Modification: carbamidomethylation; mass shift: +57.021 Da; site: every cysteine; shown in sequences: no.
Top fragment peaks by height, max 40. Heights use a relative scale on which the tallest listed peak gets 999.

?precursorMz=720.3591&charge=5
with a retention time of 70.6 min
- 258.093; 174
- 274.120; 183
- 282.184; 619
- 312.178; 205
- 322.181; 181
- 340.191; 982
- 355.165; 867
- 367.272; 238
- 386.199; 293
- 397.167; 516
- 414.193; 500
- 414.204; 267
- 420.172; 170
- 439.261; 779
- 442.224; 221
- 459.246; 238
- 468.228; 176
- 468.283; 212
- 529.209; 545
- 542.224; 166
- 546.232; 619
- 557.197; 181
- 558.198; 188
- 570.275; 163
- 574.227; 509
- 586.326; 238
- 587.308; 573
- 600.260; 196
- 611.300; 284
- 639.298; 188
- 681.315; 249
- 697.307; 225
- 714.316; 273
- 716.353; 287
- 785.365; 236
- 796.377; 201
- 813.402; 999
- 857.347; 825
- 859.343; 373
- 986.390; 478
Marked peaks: {"y2 +HR": 312.178, "y3 +F": 459.246, "y4 +Q": 587.308, "y5 +E": 716.353, "y6 +P": 813.402, "b2 +CP": 258.093, "b3 +R": 414.193, "b4 +C": 574.227, "b7 +PAD": 857.347, "b8 +E": 986.390, "b9(2+) +P": 542.224, "y3-17": 442.224, "y4-17": 570.275, "y6-17": 796.377, "b3-17": 397.167, "b4-17": 557.197, "b7-18(2+)": 420.172, "a3": 386.199, "a4": 546.232, "internal-PLA": 282.184, "internal-EPL": 340.191, "internal-PEQ": 355.165, "internal-GENL": 414.204, "internal-PEIV": 439.261, "internal-KPEI": 468.283, "internal-PEIVF": 586.326}
Ranked matches:
1. CPRCPADEPLAIMKPEIVFFGENLPEQFHR (prob. 90%)
Modifications: only the fixed ones
Formula: C161H245N43O45S3
Bonds covered: 11 of 29
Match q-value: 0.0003
From protein: NAD-dependent protein deacetylase sirtuin-1 (SIRT1, Q96EB6)
Position in protein: 395-424
Organism: Homo sapiens

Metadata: Species sampled: Homo sapiens. Sample details: material: recombinant Sirt1; treatment: DSBU cross-linking; extract: AspN and trypsin digest. Proteins were proteolysed with trypsin.